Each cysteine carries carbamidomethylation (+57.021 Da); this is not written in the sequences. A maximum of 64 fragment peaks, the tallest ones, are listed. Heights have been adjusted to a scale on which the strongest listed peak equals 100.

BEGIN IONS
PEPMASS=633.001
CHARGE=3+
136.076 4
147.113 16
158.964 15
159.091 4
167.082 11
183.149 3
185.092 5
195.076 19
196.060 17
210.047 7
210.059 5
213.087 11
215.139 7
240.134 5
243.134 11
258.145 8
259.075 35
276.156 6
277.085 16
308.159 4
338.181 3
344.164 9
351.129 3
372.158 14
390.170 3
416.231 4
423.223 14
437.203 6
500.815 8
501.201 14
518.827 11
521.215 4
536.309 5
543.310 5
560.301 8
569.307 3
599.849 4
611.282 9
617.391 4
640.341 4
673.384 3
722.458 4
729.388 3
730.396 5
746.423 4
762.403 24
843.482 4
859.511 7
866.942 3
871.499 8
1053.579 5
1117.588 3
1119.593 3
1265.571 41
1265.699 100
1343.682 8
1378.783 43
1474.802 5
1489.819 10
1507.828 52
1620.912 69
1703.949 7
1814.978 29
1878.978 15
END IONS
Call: EM[Oxidation]IELPLRHPEIFEK
Assignment confidence: confident, 99%
Molecular formula: C86H137N21O25S
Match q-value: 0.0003
Neutral mass: 1895.981 Da
Annotation: 147.113 (y1); 213.087 (b2-CH4SO); 215.139 (int IE-CO); 243.134 (int IE); 258.145 (y2-H2O); 259.075 (b2-H2O); 276.156 (y2); 277.085 (b2); 372.158 (b3-H2O); 390.170 (b3); 423.223 (y3); 501.201 (b4-H2O); 536.309 (y4); 730.396 (int PLRHPE); 762.403 (y6); 866.942 (b14-H2O²⁺); 1117.588 (b9-H2O); 1265.699 (y10); 1343.682 (b11-H2O); 1378.783 (y11); 1489.819 (y12-H2O); 1507.828 (y12); 1620.912 (y13); 1703.949 (y14-CH4SO)

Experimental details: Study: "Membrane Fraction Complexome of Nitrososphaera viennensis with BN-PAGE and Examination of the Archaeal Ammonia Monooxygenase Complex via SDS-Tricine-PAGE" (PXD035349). The sample was prepared from Nitrososphaera viennensis EN76. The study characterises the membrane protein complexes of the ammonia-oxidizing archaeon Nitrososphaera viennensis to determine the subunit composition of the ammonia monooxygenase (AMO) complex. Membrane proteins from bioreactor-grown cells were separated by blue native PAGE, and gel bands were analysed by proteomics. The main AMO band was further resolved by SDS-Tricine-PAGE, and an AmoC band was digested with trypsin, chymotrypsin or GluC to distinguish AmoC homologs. Sample conditions: strain: EN76; material: membrane fraction; medium: freshwater medium with ammonium chloride and pyruvate; setting: continuous bioreactor culture; extract: n-dodecyl-beta-D-maltoside solubilised membrane proteins, gel bands. Peptides were generated by digestion with trypsin. MS instrument: Q Exactive HF. Fragment peaks have been charge-reduced to 1+ wherever their charge could be determined.